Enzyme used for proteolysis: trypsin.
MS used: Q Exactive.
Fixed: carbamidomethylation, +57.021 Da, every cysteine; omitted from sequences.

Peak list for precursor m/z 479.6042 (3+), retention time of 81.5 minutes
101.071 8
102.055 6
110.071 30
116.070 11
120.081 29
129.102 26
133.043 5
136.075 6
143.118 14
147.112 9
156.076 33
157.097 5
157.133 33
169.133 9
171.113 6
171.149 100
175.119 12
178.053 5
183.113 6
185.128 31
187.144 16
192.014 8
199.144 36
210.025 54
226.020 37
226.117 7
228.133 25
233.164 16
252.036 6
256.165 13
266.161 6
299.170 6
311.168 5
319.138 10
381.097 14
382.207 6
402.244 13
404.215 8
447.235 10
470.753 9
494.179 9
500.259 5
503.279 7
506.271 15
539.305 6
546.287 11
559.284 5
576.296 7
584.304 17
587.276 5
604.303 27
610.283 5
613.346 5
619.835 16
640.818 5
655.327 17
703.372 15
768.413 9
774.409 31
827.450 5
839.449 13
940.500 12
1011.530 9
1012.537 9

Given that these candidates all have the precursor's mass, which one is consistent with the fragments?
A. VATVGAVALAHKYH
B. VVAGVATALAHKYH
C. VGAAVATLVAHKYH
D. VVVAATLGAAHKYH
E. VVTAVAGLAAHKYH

VVAGVATALAHKYH, option B.

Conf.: 99%
Fragment ions:
- a_2, 171.149
- b_2, 199.144
- y_1, 156.076
- H immonium, 110.071
- int VAG, 228.133
- y_5, 655.327
- y_12^2+, 619.835
- y_9^2+, 506.271
- int ALA, 256.165
- y_7, 839.449
- y_8, 940.500
- y_3, 447.235
- y_2, 319.138
- y_6, 768.413
- y_8^2+, 470.753
- y_9 isotope, 1012.537
- y_9, 1011.530
- Y immonium, 136.075
- int AGVA, 299.170
- int AHKY, 500.259